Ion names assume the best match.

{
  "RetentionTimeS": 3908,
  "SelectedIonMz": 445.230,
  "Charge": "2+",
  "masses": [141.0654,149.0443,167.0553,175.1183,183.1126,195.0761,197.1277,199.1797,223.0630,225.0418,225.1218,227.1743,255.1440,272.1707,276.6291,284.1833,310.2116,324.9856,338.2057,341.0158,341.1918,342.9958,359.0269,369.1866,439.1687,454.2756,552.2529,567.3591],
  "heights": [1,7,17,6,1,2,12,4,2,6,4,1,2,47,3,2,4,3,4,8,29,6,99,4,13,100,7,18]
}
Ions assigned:
- y1 +R, 175.1183
- y2 +P, 272.1707
- y4 +S[Phospho]I, 552.2529
- y4(2+), 276.6291
- b2 +[Gln->pyro-Glu]-QL, 225.1218
- b3 +L, 338.2057
- y2-NH3, 255.1440
- y4-H3PO4, 454.2756
- y5-H3PO4, 567.3591
- y5-H3PO4(2+), 284.1833
- a2, 197.1277
- a3, 310.2116
- internal-LL-CO, 199.1797
- internal-LL, 227.1743
First choice: [Gln->pyro-Glu]-QLLS[Phospho]IPR
Assignment confidence: 0.85
Next best: [Gln->pyro-Glu]-QLLIS[Phospho]PR [0.10]
Molecular formula: C37H65N10O13P; Monoisotopic mass: 888.4470 Da; Share of listed intensity explained: 52%; Cleavages seen: 4 of 6; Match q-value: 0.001; Protein match: Striated muscle preferentially expressed protein kinase (SPEG, Q15772); Position in protein: 2640-2646; Taxon: Homo sapiens; Precursor neutral mass: 888.445 Da

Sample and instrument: Derived from Homo sapiens. Experimental condition: material: cancer cell line. Proteolysis: trypsin. Spectra were acquired on Q Exactive Plus.